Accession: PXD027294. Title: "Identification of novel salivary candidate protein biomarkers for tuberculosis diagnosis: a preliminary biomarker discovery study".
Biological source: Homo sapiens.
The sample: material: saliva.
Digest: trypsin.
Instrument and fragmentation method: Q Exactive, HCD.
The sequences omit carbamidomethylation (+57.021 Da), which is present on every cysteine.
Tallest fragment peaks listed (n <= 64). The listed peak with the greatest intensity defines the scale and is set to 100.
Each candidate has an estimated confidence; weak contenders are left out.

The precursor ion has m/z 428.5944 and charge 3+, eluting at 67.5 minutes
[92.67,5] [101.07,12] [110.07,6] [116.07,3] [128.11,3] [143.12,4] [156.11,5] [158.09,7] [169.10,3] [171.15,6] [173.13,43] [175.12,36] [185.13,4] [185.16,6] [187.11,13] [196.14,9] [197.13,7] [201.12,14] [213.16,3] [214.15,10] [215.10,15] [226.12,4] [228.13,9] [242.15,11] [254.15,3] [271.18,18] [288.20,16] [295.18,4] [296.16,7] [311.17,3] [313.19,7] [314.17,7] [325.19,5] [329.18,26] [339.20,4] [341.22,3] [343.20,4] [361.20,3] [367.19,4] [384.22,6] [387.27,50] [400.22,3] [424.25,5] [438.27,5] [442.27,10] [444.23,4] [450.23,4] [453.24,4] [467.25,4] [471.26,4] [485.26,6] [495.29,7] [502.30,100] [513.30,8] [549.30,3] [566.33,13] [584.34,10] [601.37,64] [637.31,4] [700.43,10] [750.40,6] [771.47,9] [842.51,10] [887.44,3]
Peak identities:
y1 +R	175.12
y2 +I	288.20
y3 +V	387.27
y4 +D	502.30
y5 +V	601.37
y6 +V	700.43
y7 +A	771.47
y8 +A	842.51
b2 +TV	201.12
b3 +Q	329.18
b4 +I	442.27
b5 +A	513.30
b6 +A	584.34
y1-NH3	158.09
y2-NH3	271.18
b3-H2O	311.17
b4-H2O	424.25
b5-H2O	495.29
b6-H2O	566.33
a2	173.13
int(IA)	185.13
int(VI-CO)	185.16
int(VD-CO)	187.11
int(VI)	213.16
int(QI-CO)	214.15
int(VD)	215.10
int(VQ)	228.13
int(QI)	242.15
int(QIA)	313.19
int(VVD)	314.17
int(VQI)	341.22
int(QIAA)	384.22
Q immonium	101.07
Interpretation: TVQIAAVVDVIR
Confidence in the match: 99%
Modifications: none
Chemical formula: C57H102N16O17
Theoretical neutral mass: 1282.7609 Da
Precursor mass error: +0.4 ppm
Share of listed intensity explained: 80%
Bond coverage: 10 of 11
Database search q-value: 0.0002
Protein: Prolactin-inducible protein (PIP, P12273)
Position in protein: 107-118
Taxon: Homo sapiens